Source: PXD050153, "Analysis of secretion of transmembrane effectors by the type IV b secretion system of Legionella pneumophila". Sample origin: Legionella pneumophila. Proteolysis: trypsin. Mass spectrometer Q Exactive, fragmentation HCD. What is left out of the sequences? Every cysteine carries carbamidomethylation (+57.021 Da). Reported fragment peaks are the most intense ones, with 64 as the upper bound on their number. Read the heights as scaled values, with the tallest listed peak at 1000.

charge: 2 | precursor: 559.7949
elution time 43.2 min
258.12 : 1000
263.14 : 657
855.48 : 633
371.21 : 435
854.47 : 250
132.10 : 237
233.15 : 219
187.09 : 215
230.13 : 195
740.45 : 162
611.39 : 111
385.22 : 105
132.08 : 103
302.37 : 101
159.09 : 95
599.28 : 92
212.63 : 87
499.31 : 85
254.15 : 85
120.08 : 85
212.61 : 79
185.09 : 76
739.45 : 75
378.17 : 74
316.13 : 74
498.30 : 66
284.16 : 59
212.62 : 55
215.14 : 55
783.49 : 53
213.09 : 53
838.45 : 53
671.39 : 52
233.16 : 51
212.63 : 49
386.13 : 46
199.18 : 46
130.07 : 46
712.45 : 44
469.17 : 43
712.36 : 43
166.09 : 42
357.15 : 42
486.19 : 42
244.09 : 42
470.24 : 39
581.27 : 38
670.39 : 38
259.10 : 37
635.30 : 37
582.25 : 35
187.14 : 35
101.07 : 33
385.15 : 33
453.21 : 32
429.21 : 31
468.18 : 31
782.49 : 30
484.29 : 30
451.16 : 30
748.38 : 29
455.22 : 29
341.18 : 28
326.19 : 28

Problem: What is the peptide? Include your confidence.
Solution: AWLIGSNGSTL
Estimated probability: 98%

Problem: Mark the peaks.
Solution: 132.10 y1 | 159.09 immonium W | 215.14 y2-H2O | 230.13 a2 | 233.15 y2 | 258.12 b2 | 259.10 int GSN | 316.13 int GSNG | 371.21 b3 | 484.29 b4 | 635.30 y7 | 748.38 y8

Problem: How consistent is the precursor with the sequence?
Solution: Since the calculated m/z is 559.7957, the error works out to -1.4 ppm.

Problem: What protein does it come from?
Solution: IcmG protein (icmG, Q6QG00), residues 220 to 230 (other genes whose proteins hold it: 3).

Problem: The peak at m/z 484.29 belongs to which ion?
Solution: Peak m/z 484.29 -> b4: the first 4 residues (AWLI), charge 1+.

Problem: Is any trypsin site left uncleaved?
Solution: None were missed.